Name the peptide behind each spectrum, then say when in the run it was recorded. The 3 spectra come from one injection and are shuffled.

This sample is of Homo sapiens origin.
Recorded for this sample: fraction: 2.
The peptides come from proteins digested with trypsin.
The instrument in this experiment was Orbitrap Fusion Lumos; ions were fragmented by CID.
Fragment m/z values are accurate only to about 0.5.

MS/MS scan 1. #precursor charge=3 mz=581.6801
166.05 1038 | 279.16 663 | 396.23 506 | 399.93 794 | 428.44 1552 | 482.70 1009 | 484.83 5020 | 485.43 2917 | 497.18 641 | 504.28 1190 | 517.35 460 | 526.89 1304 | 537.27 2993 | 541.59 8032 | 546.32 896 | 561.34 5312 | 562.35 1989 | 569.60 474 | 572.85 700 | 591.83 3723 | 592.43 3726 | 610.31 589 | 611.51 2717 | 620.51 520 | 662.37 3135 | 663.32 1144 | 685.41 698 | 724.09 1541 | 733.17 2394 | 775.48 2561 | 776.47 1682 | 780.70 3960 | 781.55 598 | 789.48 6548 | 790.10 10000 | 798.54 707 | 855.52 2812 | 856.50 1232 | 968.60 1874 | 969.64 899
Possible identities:
  (+229.16)-IVENLGILTGPQLF | 99%
Peak assignments: 166.05 (y(1)), 279.16 (y(2)), 399.93 (b(5)(2+)), 428.44 (b(6)(2+)), 484.83 (b(7)(2+)), 504.28 (y(4)), 541.59 (b(8)(2+)), 561.34 (y(5)), 562.35 (y(5)+i), 591.83 (b(9)(2+)), 611.51 (b(10)-H2O(2+)), 620.51 (b(10)(2+)), 662.37 (y(6)), 663.32 (y(6)+i), 685.41 (b(4)), 724.09 (b(12)-H2O(2+)), 733.17 (b(12)(2+)), 775.48 (y(7)), 780.70 (b(13)-H2O(2+)), 789.48 (b(13)(2+)), 798.54 (b(5)), 855.52 (b(6)), 856.50 (b(6)+i), 968.60 (b(7)), 969.64 (b(7)+i)
Recorded at 159.0 min

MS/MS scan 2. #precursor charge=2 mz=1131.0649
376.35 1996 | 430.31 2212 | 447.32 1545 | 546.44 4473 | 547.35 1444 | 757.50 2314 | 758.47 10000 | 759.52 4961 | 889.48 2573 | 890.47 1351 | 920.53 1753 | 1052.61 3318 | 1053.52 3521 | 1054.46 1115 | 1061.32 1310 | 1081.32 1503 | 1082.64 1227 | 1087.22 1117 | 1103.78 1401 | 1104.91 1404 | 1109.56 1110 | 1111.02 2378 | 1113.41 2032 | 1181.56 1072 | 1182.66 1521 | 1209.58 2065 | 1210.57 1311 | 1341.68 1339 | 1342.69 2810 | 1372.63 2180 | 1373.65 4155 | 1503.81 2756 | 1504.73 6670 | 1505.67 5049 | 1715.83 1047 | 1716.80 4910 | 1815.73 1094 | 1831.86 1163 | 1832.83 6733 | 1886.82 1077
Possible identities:
  (+229.16)-SLPTEYC(+57.02)EYMPDVAK(+229.16) | 99%
Peak assignments: 376.35 (y(1)), 430.31 (b(2)), 447.32 (y(2)), 546.44 (y(3)), 547.35 (y(3)+i), 757.50 (b(5)), 758.47 (y(5)), 759.52 (y(5)+i), 889.48 (y(6)), 890.47 (y(6)+i), 920.53 (b(6)), 1052.61 (y(7)), 1181.56 (y(8)), 1209.58 (b(8)), 1210.57 (b(8)+i), 1341.68 (y(9)), 1372.63 (b(9)), 1503.81 (b(10)), 1504.73 (y(10)), 1505.67 (y(10)+i), 1715.83 (b(12)), 1716.80 (y(12)-H2O), 1831.86 (y(13))
Recorded at 101.8 min

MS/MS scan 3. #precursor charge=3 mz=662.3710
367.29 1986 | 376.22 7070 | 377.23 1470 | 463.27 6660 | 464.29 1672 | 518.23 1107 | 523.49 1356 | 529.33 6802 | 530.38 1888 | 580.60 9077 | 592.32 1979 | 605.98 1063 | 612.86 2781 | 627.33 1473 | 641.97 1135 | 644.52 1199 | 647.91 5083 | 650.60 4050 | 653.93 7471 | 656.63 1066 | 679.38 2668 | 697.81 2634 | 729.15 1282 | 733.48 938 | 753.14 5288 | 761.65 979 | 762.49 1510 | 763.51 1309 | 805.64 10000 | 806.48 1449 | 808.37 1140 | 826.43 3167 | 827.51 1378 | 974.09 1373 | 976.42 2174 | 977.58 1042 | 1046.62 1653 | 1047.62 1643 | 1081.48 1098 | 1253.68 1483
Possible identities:
  (+229.16)-SLVPGFTDIFSESK(+229.16) | 99%
Peak assignments: 376.22 (y(1)), 377.23 (y(1)+i), 463.27 (y(2)), 464.29 (y(2)+i), 529.33 (b(3)), 530.38 (b(3)+i), 580.60 (b(9)(2+)), 592.32 (y(3)), 653.93 (b(10)(2+)), 656.63 (precursor-H2O(3+)), 679.38 (y(4)), 697.81 (b(11)(2+)), 729.15 (y(11)(2+)), 753.14 (b(12)-H2O(2+)), 805.64 (b(13)(2+)), 808.37 (y(5)-H2O), 826.43 (y(5)), 827.51 (y(5)+i), 1046.62 (b(8))
Recorded at 134.8 min